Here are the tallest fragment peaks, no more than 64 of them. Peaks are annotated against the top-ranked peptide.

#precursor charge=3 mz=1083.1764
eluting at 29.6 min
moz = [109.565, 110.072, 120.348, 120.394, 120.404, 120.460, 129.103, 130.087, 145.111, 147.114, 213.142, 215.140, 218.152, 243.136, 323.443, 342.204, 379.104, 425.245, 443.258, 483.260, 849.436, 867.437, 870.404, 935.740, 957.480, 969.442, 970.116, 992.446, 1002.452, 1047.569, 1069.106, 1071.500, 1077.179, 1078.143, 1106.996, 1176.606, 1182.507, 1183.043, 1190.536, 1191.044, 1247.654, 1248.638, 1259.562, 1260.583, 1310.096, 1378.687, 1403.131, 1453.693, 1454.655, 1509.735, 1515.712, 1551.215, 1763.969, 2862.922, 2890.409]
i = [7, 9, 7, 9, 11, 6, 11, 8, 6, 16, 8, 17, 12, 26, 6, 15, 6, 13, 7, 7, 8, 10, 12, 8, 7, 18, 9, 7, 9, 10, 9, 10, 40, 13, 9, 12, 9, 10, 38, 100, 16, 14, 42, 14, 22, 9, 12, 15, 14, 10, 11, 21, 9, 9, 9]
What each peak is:
imm(H) 110.072
y1-18 129.103
y1-17 130.087
y1 147.114
a2 215.140
y2 218.152
b2 243.136
b3 342.204
b4-18 425.245
b4 443.258
b7-18 849.436
b7 867.437
y15(2+) 870.404
y25(3+) 969.442
y17(2+) 992.446
y9 1047.569
precursor-18(3+) 1077.179
y19(2+) 1106.996
y10 1176.606
y21-17(2+) 1182.507
y21(2+) 1191.044
y11 1247.654
y22(2+) 1259.562
y23(2+) 1310.096
y12 1378.687
y24(2+) 1403.131
y13 1509.735
b27(2+) 1551.215
Matches:
* ELVTWTHPANDEDTQ(+0.98)MMAEDNLRMSLAK: likely, 80%
* something else: unlikely, 20%
Measured neutral mass: 3246.507 Da

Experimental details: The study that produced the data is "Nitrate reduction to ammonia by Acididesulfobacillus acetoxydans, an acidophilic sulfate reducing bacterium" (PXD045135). The sample derives from Acididesulfobacillus acetoxydans. Recorded for this sample: strain: DSM 29876; material: cells; medium: anoxic basal medium with glycerol and yeast extract; time: mid-exponential phase; treatment: sulfate as electron acceptor (20 mM sulfate). enzyme=trypsin. Instrument: Orbitrap Exploris 480, HCD.